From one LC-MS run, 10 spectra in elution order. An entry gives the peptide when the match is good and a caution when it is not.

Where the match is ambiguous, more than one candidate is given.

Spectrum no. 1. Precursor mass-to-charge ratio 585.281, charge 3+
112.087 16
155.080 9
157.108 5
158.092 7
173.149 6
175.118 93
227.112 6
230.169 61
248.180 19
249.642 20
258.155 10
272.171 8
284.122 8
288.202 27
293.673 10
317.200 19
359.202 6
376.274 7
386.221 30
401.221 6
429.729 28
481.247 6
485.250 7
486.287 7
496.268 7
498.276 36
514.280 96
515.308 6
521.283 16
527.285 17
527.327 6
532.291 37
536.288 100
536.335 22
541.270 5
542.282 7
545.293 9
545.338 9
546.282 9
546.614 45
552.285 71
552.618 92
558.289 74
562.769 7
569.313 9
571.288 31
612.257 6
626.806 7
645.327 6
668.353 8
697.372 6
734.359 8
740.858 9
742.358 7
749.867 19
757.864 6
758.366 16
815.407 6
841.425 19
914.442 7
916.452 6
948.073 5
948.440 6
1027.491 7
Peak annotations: 514.280 b3-H3PO4 | 175.118 y1 | 552.618 p-H3PO4 3+ isotope | 552.285 p-H3PO4 3+ | 230.169 cleaved tag | 498.276 y4-NH3 | 571.288 y11 2+ | 386.221 b2-H3PO4 | 429.729 y8 2+ | 249.642 y4-NH3 2+ | 317.200 b1 | 841.425 y8-NH3 | 112.087 immonium R-NH3 | 293.673 y5 2+ | 258.155 y4 2+ | 155.080 int(PG) | 740.858 b13-H3PO4 2+ | 569.313 y5-NH3 | 284.122 int(PGE) | 668.353 b5-H3PO4 | 485.250 y9-H2O 2+ | 562.769 y11-NH3 2+ | 158.092 y1-NH3 | 626.806 y12-NH3 2+ | 1027.491 y10-NH3 | 612.257 b3 | 697.372 y6-NH3 | 515.308 y4 | 401.221 y7 2+ | 157.108 y1-H2O
Best candidate: [TMT6plex]-SS[Phospho]QPGEGSQAPSRR as its M+1 isotope, 95%
Monoisotopic mass: 1751.8155 Da
Bond coverage: 7 of 13
Source protein: Uncharacterized protein (CHLRE_06g289600v5, A0A2K3DQB5)
Order taken from the database: S2-Q3, P4-E6, S8-Q9, P11-R13

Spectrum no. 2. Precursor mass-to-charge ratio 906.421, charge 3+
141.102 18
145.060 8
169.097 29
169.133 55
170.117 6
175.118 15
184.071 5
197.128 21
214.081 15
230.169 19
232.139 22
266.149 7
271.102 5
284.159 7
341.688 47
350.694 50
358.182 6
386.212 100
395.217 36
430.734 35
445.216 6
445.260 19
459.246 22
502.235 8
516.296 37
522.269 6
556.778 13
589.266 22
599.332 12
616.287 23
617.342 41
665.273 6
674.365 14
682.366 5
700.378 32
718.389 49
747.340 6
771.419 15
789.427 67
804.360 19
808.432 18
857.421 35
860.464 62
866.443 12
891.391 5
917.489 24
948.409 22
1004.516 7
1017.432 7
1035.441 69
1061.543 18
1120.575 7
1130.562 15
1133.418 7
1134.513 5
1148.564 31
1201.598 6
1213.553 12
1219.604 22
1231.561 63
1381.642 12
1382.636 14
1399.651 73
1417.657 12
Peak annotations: 1399.651 y17-H3PO4 | 1035.441 y13-H3PO4 | 789.427 b7 | 1231.561 y15-H3PO4 | 860.464 b8 | 169.133 int(PV-CO) | 718.389 b6 | 617.342 b5 | 516.296 b4 | 700.378 b6-H2O | 1148.564 b12 | 169.097 int(AP) | 917.489 b9 | 616.287 y15-H3PO4 2+ | 589.266 y7-H3PO4 | 232.139 y2 | 948.409 y12-H3PO4 | 1219.604 b13 | 197.128 int(PV) | 230.169 cleaved tag | 445.260 b3 | 804.360 y10-H3PO4 | 141.102 int(AP-CO) | 1061.543 b11 | 1130.562 b12-H2O | 175.118 y1 | 771.419 b7-H2O | 599.332 b5-H2O | 502.235 y6-H3PO4 | 145.060 int(GS) | 1133.418 y13 | 1120.575 a12 | 1004.516 b10 | 284.159 int(PVS) | 266.149 int(PAP) | 665.273 y15 2+ | 1201.598 b13-H2O | 358.182 y4-H3PO4 | 445.216 y5-H3PO4 | 747.340 y9-H3PO4 | 891.391 y11-H3PO4 | 1134.513 y14-H3PO4
Best candidate: [TMT6plex]-GSAATTAAGSGSAPAPVSGSGSASGSGS[Phospho]GR as its M+1 isotope, 85%; or [TMT6plex]-GSAATTAAGSGSAPAPVSGSGSASGS[Phospho]GSGR as its M+1 isotope, 15%
Monoisotopic mass: 2715.2300 Da
Bond coverage: 15 of 29
Source protein: Uncharacterized protein (CHLRE_17g731001v5, A0A2K3CR03)
Order taken from the database: G1-A3, P14-A15, P16-V17, S18-S28

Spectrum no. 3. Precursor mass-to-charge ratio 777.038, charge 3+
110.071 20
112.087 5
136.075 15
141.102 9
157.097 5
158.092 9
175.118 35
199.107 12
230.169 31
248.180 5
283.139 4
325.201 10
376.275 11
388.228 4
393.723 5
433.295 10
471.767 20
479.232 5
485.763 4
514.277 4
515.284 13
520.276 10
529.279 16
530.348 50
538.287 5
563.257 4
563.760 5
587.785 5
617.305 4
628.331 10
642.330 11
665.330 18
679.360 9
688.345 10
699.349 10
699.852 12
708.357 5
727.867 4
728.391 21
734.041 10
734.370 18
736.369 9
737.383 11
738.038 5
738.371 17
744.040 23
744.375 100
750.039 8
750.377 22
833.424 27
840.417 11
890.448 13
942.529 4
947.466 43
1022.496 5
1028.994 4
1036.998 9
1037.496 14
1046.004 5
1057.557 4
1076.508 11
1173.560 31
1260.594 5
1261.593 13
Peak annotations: 744.375 p-H3PO4 3+ isotope | 947.466 y11 | 175.118 y1 | 230.169 cleaved tag | 1173.560 y13 | 833.424 y9 | 744.040 p-H3PO4 3+ | 665.330 y7 | 529.279 b10-H3PO4 2+ | 136.075 immonium Y | 1261.593 y14 isotope | 890.448 y10 | 699.852 b14-H3PO4 2+ isotope | 1076.508 y12 | 642.330 b12-H3PO4 2+ | 840.417 b18-H3PO4 2+ | 699.349 b14-H3PO4 2+ | 158.092 y1-NH3 | 736.369 y8 | 157.097 int(GV) | 1260.594 y14 | 112.087 immonium R-NH3 | 1057.557 b10-H3PO4 | 388.228 y4 | 485.763 b9-H3PO4 2+ | 283.139 int(GGPA)
Best candidate: [TMT6plex]-GSSRGS[Phospho]AGVSPEGGPAGGYAAAR as its M+1 isotope, 40%; or [TMT6plex]-GS[Phospho]SRGSAGVSPEGGPAGGYAAAR as its M+1 isotope, 25%; or [TMT6plex]-GSS[Phospho]RGSAGVSPEGGPAGGYAAAR as its M+1 isotope, 25%; or [TMT6plex]-GSSRGSAGVS[Phospho]PEGGPAGGYAAAR as its M+1 isotope, 5%
Source protein: Flagellar associated protein (CHLRE_14g625550v5, A0A2K3CYA1)

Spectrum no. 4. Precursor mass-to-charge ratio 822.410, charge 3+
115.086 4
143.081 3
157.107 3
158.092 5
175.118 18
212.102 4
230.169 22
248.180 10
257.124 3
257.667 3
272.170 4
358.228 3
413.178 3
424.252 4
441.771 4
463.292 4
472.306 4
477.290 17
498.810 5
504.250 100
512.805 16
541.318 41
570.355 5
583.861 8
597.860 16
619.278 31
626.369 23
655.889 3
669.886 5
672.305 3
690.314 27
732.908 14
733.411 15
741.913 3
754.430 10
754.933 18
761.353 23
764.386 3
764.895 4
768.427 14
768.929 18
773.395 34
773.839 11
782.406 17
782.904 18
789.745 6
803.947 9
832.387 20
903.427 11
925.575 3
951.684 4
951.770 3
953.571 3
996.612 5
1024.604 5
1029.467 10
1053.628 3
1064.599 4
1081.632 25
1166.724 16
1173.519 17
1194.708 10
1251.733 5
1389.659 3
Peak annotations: 504.250 y6 | 541.318 b9 2+ | 619.278 y7 | 690.314 y8 | 1081.632 b9 | 761.353 y9 | 626.369 b11 2+ | 230.169 cleaved tag | 832.387 y10 | 175.118 y1 | 768.929 b15-H3PO4 2+ isotope | 477.290 b7 2+ | 1173.519 y15-H3PO4 | 1166.724 a10 | 512.805 b8 2+ | 597.860 b10 2+ | 733.411 b14-H3PO4 2+ isotope | 768.427 b15-H3PO4 2+ | 732.908 b14-H3PO4 2+ | 903.427 y11 | 1029.467 y13-H3PO4 | 1194.708 b10 | 803.947 b16-H3PO4 2+ | 789.745 p-H3PO4 3+ | 1024.604 b8 | 158.092 y1-NH3 | 996.612 a8 | 1251.733 b11 | 669.886 b12 2+ | 115.086 int(AA-CO) | 1064.599 b9-NH3 | 441.771 b6 2+ | 672.305 y8-H2O | 143.081 int(AA) | 953.571 b7 | 358.228 b1 | 257.667 b2 2+ | 1053.628 a9 | 925.575 a7 | 157.107 y1-H2O
Best candidate: [TMT6plex]-QRPVTAAAGIGSGS[Phospho]AAAAN[Deamidated]GGASGR, 90%
Monoisotopic mass: 2464.2023 Da
Bond coverage: 16 of 24
Source protein: Uncharacterized protein (CHLRE_01g022750v5, A0A2K3E663)
Order taken from the database: P3-A6, G13-S14, G20-G24

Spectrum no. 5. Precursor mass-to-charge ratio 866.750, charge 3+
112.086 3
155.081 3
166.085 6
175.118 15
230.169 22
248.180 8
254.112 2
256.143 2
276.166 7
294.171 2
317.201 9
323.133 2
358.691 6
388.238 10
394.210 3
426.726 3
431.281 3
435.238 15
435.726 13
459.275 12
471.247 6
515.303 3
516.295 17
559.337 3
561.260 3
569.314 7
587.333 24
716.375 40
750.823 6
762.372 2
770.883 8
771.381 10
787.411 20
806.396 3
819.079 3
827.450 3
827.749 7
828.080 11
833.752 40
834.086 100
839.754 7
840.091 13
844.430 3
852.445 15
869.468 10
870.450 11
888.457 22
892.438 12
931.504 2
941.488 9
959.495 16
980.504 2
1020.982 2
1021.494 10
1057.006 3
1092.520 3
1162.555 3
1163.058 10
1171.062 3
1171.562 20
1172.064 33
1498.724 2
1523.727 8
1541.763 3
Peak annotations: 834.086 p-H3PO4 3+ isotope | 716.375 b6 | 833.752 p-H3PO4 3+ | 587.333 b5 | 230.169 cleaved tag | 888.457 b8 | 787.411 b7 | 516.295 b4 | 959.495 b9 | 175.118 y1 | 435.238 y7-H3PO4 2+ | 459.275 b3 | 892.438 y17-H3PO4 2+ | 870.450 b8-H2O | 771.381 y14-H3PO4 2+ isotope | 869.468 y7-H3PO4 | 388.238 b2 | 941.488 b9-H2O | 317.201 b1 | 770.883 y14-H3PO4 2+ | 276.166 y2 | 112.086 immonium R-NH3 | 431.281 a3 | 806.396 y15-H3PO4 2+ | 559.337 a5 | 515.303 y4-H3PO4 | 931.504 a9
Best candidate: [TMT6plex]-SAAGAEATAPSSSGQQPWAT[Phospho]RTR as its M+1 isotope, 85%; or [TMT6plex]-SAAGAEATAPSSSGQQPWATRT[Phospho]R as its M+1 isotope, 10%
Monoisotopic mass: 2596.2234 Da
Bond coverage: 11 of 22
Source protein: Uncharacterized protein (CHLRE_08g375050v5, A8IZF3)
Order taken from the database: P10-R21

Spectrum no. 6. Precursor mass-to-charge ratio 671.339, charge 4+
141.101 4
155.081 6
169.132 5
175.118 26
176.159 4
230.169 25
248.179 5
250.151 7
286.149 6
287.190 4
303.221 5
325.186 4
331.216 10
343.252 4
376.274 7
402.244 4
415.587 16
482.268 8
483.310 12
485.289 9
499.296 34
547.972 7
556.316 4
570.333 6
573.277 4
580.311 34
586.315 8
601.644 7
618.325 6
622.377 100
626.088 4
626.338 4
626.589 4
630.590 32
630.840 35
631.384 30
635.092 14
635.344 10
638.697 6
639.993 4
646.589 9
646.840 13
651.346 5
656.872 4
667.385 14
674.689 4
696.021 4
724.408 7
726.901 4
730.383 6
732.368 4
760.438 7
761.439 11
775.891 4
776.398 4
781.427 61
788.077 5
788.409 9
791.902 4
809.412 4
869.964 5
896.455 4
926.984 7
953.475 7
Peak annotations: 781.427 y8 | 499.296 y4 | 175.118 y1 | 230.169 cleaved tag | 667.385 y6 | 646.840 p-H3PO4 4+ isotope | 331.216 b1 | 646.589 p-H3PO4 4+ | 485.289 b5-H3PO4 2+ | 482.268 y4-NH3 | 724.408 y7 | 250.151 y4 2+ | 953.475 y10 | 570.333 y5 | 286.149 y2-NH3 | 303.221 a1 | 896.455 y9 | 402.244 y3 | 325.186 int(PVQ)
Best candidate: [TMT6plex]-TPS[Phospho]K[TMT6plex]DRFGM[Oxidation]GPGN[Deamidated]GGPAPVQR as its M+1 isotope, 90%
Monoisotopic mass: 2680.3198 Da
Bond coverage: 10 of 20
Source protein: Alpha-tubulin N-acetyltransferase (CHLRE_07g345150v5, A0A2K3DKX5)
Order taken from the database: P2-P11, V19-Q20

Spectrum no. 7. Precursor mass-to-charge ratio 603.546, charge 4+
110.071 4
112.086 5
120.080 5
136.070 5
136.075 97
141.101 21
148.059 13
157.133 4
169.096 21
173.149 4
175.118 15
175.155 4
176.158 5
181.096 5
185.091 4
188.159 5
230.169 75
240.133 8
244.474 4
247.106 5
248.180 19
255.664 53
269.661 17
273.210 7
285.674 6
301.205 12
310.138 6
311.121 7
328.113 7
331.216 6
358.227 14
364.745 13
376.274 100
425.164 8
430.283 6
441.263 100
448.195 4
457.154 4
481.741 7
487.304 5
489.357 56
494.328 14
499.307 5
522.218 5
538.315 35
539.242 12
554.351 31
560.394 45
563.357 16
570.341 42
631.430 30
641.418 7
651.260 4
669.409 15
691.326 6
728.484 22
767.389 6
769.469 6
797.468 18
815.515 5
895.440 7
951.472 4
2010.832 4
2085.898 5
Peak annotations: 441.263 b3-H3PO4 | 376.274 y1 | 136.075 immonium Y | 230.169 cleaved tag | 489.357 y2 | 560.394 y3 | 538.315 b4-H3PO4 | 631.430 y4 | 728.484 y5 | 141.101 int(PA-CO) | 169.096 int(PA) | 358.227 b2 | 364.745 y5 2+ | 539.242 b3 | 301.205 b1 | 240.133 int(PAA) | 425.164 int(PPDD) | 328.113 int(PDD) | 273.210 a1 | 310.138 int(PPD) | 522.218 int(PPPDD) | 815.515 y6 | 651.260 int(PPPDDE) | 457.154 int(PDDE) | 185.091 int(SP)
Best candidate: [TMT6plex]-AGT[Phospho]PPPDDEQYDSPAALK[TMT6plex] as its M+1 isotope, 99%
Monoisotopic mass: 2409.1507 Da
Bond coverage: 9 of 17
Source protein: Central pair complex 1 (CPC1, Q6J4H1)
Order taken from the database: P4-D12

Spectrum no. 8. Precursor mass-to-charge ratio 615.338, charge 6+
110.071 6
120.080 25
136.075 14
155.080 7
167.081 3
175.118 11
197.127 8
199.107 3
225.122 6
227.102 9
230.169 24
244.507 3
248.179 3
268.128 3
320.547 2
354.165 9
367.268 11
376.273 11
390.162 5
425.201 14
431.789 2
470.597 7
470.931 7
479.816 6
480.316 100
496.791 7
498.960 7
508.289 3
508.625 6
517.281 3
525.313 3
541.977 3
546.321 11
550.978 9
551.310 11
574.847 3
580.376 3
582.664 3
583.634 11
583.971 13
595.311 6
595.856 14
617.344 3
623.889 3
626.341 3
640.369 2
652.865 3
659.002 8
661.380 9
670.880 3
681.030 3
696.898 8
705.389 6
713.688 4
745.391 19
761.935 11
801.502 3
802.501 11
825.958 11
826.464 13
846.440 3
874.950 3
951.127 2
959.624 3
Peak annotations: 480.316 y4 2+ | 120.080 immonium F | 230.169 cleaved tag | 745.391 b5 | 136.075 immonium Y | 583.971 b11 3+ isotope | 826.464 b11-H3PO4 2+ isotope | 825.958 b11-H3PO4 2+ | 761.935 b10-H3PO4 2+ | 583.634 b11 3+ | 376.273 y1 | 367.268 y2 2+ | 227.102 int(PE) | 197.127 int(VP) | 659.002 b13 3+ | 155.080 int(GP) | 110.071 immonium H | 705.389 b9-H3PO4 2+ | 390.162 int(PEY) | 580.376 y6 2+ | 846.440 b6 | 874.950 b11 2+ | 199.107 int(PE-CO) | 670.880 b8 2+ | 959.624 y4 | 623.889 y7 2+ | 517.281 b3 | 431.789 y3 2+ | 320.547 y4 3+
Best candidate: [TMT6plex]-DTALDTHK[TMT6plex]S[Phospho]IQPEYFGPSTVPEK[TMT6plex]K[TMT6plex] as its M+2 isotope, 95%
Monoisotopic mass: 3683.9623 Da
Bond coverage: 12 of 23
Source protein: Uncharacterized protein (CHLRE_02g145850v5, A8J0X0)
Order taken from the database: D1-A3, L4-D5, H7-K8, S9-Q11, P12-E13, Y14-P17, T19-V20

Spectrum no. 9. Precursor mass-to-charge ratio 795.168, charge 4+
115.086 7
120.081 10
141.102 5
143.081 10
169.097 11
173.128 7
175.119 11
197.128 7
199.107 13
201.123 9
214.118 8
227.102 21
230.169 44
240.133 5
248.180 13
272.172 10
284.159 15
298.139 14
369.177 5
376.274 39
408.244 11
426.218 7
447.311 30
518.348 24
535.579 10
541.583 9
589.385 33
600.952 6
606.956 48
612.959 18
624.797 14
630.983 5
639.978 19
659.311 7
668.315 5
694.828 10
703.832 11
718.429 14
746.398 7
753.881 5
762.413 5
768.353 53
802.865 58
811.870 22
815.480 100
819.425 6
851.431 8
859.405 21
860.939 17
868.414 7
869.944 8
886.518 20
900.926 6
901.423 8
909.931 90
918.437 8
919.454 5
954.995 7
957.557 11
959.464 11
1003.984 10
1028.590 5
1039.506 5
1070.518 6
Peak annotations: 815.480 y6 | 909.931 b15-H2O 2+ | 802.865 b13-H2O 2+ | 768.353 b12 2+ | 230.169 cleaved tag | 376.274 y1 | 589.385 y4 | 447.311 y2 | 518.348 y3 | 811.870 b13 2+ | 227.102 int(PE) | 859.405 b14-H2O 2+ | 886.518 y7 | 624.797 b9 2+ | 718.429 y5 | 298.139 int(APE) | 199.107 int(PE-CO) | 408.244 y6 2+ | 703.832 b11 2+ | 959.464 b16-H2O 2+ | 169.097 int(AP) | 957.557 y8 | 694.828 b11-H2O 2+ | 143.081 int(AA) | 1003.984 b17 2+ | 201.123 int(SL) | 214.118 int(AAA) | 851.431 b5 | 869.944 b15-H3PO4 2+ | 868.414 b14 2+ | 954.995 b17-H3PO4 2+ | 426.218 b5 2+ | 115.086 int(AA-CO) | 659.311 b10-H2O 2+ | 173.128 int(SL-CO) | 819.425 b14-H3PO4 2+ | 369.177 int(AAPE) | 141.102 int(AP-CO) | 668.315 b10 2+ | 1039.506 b18 2+ | 240.133 int(AAP) | 1028.590 y9
Best candidate: [TMT6plex]-LRS[Phospho]GQPNADSAESLTVAAAAAAPEAAAK[TMT6plex] as its M+1 isotope, 98%
Monoisotopic mass: 3175.6280 Da
Bond coverage: 18 of 27
Source protein: Methionine synthase reductase (CHLRE_16g683550v5, A0A2K3CUX5)
Order taken from the database: L1-Q5, P6-D9, T15-A17

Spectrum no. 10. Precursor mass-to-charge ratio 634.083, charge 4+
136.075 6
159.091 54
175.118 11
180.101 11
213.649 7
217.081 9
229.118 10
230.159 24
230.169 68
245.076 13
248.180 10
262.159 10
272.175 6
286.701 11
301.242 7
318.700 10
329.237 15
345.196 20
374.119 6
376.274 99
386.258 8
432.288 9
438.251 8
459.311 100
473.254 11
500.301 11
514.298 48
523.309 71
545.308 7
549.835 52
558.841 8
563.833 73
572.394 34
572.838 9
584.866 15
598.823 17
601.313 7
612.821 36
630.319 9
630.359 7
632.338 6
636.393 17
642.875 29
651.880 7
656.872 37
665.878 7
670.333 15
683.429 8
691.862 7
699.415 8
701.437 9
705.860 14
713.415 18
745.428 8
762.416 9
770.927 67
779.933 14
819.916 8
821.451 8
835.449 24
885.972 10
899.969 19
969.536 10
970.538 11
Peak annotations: 459.311 y2-CH4SO | 376.274 y1 | 563.833 b6-H3PO4 2+ | 523.309 y2 | 230.169 cleaved tag | 770.927 b9-H3PO4 2+ | 159.091 immonium W | 514.298 b5-H3PO4 2+ | 656.872 b7-H3PO4 2+ | 612.821 b6 2+ | 572.394 y3-CH4SO | 230.159 y2-CH4SO 2+ | 835.449 b10-H3PO4 2+ | 345.196 b1 | 899.969 b11-H3PO4 2+ | 713.415 b8-H3PO4 2+ | 636.393 y3 | 670.333 b4-H3PO4 | 705.860 b7 2+ | 245.076 int(DE) | 286.701 y3-CH4SO 2+ | 473.254 b2 | 229.118 int(LD) | 318.700 y3 2+ | 262.159 y2 2+ | 701.437 y4-CH4SO | 217.081 int(DE-CO) | 819.916 b9 2+ | 601.313 b3 | 374.119 int(DEE)
Best candidate: [TMT6plex]-DQQS[Phospho]K[TMT6plex]VWLDEELM[Oxidation]K[TMT6plex] as its M+1 isotope, 99%
Monoisotopic mass: 2531.2951 Da
Bond coverage: 9 of 13
Source protein: Uncharacterized protein (CHLRE_06g261900v5, A8HXB8)
Order taken from the database: S4-V6, L8-D9

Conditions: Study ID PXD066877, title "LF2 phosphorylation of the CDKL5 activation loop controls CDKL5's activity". Sampled organism(s): Chlamydomonas reinhardtii. Recorded for this sample: method: TMT 6-plex, Q Exactive Plus. Protease for the digest: trypsin. Precursors were fragmented using HCD.